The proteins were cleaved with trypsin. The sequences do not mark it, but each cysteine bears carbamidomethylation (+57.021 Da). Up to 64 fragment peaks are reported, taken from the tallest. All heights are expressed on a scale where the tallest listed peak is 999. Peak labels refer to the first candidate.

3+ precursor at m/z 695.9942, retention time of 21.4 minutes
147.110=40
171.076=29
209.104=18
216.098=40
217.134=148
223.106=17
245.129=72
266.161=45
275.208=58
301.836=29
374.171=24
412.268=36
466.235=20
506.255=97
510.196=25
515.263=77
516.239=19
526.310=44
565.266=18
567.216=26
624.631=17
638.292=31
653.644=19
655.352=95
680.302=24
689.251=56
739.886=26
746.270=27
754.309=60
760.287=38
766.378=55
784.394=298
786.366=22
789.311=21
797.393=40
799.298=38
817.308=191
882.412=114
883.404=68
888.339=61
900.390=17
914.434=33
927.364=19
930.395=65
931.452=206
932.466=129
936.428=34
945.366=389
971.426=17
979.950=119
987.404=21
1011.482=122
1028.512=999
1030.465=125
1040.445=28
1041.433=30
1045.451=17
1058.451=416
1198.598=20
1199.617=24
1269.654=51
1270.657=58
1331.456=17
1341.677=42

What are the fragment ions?
147.11 is y1 +K, 275.21 is y2 +K, 412.27 is y3 +H, 526.31 is y4 +N, 655.35 is y5 +E, 784.39 is y6 +E, 931.45 is y7 +F, 466.24 is y7^2, 1028.51 is y8 +P, 1198.60 is y10 +GL, 1269.65 is y11 +A, 216.10 is b3 +GAS, 746.27 is b7, 817.31 is b8 +A, 888.34 is b9 +A, 945.37 is b10 +G, 1058.45 is b11 +L, 766.38 is y6-H2O, 914.43 is y7-NH3, 1011.48 is y8-NH3, 506.26 is y8-NH3^2, 799.30 is b8-H2O, 927.36 is b10-H2O, 1040.45 is b11-H2O, 789.31 is a8, 209.10 is int. HA, 217.13 is int. PF-CO, 245.13 is int. PF, 266.16 is int. HK, 374.17 is int. PFE, 510.20 is int. EENH, 754.31 is int. PFEENH, 1270.66 is y11 iso1

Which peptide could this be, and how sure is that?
{"GASYDDHAAGLPFEENHKK": 0.99}